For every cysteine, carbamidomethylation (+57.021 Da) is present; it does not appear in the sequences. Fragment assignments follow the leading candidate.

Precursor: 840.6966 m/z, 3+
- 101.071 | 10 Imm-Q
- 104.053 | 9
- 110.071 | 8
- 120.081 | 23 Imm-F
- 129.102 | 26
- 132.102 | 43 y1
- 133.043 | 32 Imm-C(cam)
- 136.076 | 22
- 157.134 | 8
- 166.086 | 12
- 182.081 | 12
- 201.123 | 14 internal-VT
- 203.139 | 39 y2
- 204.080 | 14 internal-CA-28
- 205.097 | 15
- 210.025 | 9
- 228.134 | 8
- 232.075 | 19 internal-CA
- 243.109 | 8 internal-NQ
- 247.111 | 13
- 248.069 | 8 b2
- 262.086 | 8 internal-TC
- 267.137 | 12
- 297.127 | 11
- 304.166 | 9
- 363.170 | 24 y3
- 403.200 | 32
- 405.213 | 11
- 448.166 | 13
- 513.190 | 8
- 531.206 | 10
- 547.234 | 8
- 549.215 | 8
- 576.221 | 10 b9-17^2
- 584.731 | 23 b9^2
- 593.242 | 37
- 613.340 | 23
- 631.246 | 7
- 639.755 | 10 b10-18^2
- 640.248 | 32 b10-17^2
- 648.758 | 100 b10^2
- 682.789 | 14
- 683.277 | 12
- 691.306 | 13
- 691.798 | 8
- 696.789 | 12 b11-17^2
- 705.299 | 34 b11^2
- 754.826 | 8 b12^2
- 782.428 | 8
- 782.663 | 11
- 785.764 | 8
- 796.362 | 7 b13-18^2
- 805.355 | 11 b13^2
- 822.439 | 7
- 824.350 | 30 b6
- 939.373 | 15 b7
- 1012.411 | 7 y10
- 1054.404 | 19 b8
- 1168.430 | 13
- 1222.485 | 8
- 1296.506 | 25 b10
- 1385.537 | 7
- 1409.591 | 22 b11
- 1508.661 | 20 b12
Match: SCCRFLDDNQIVTSSGDTTCAL
ID confidence: very strong, 99%
PTMs: only the fixed ones
Chemical formula: C100H162N30O40S3
Calculated monoisotopic mass: 2519.0727 Da
Precursor mass error: -1.9 ppm
Backbone bonds with an ion: 12 of 21
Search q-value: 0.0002
Taxon: Homo sapiens
Measured neutral mass: 2519.068 Da
Residues whose order the peaks leave open: S1-C2, C3-L6, S14-T19

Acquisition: Organism: Homo sapiens. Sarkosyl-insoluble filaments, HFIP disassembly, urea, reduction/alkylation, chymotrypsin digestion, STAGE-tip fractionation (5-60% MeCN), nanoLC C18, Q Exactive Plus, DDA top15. Recorded for this sample: material: prefrontal cortex, sarkosyl-insoluble filament extract; clinical group: FTLD-TDP type C; extract: sarkosyl-insoluble, chymotrypsin digest; fraction: 3. For digestion, chymotrypsin was used. Fragmentation by HCD; spectra measured on Q Exactive Plus.